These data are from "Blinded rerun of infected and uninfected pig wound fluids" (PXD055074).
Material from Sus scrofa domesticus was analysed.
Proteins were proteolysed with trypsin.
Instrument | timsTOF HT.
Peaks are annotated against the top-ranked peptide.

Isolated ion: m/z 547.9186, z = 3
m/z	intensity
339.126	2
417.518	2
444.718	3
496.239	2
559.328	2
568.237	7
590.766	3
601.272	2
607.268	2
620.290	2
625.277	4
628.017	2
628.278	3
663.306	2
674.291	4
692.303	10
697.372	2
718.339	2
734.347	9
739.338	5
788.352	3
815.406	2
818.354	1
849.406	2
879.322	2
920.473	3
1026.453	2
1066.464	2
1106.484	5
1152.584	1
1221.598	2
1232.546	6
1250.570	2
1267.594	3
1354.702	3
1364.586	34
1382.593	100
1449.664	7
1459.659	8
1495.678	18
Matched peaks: no assignments
Likeliest peptide: unassigned
Measured neutral mass: 1640.734 Da